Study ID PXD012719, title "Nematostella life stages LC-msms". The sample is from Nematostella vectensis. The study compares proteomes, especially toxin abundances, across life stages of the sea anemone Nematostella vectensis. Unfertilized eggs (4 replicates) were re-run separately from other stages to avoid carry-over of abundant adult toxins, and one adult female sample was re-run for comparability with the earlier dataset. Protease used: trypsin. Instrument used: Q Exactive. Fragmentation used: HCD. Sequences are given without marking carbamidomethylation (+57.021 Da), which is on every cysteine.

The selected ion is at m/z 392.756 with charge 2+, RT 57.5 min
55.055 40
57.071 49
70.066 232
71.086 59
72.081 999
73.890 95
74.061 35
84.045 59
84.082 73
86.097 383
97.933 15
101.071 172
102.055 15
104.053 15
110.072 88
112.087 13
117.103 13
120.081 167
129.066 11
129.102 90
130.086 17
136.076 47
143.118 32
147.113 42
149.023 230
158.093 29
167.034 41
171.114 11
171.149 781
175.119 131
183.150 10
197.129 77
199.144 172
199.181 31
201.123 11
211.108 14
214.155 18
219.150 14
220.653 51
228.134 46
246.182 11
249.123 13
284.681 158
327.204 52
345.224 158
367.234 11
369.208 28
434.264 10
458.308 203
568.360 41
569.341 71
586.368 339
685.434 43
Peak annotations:
175.119 y1 +R
345.224 y3 +GL
458.308 y4 +I
586.368 y5 +Q
685.434 y6 +V
199.144 b2 +VV
327.204 b3 +Q
158.093 y1-NH3
569.341 y5-NH3
171.149 a2
143.118 IG-CO internal
171.114 IG internal
228.134 VQ internal
72.081 Imm-V
84.045 Imm-Q-NH3
86.097 Imm-L/I
101.071 Imm-Q
112.087 Imm-R-NH3
Rank 1: VVQIGLR
Match confidence: high, 99%
Chemical formula: C35H65N11O9
Theoretical neutral mass: 783.4967 Da
Intensity explained: 66%
Neutral mass: 783.497 Da
Order not shown by the fragments: G5-L6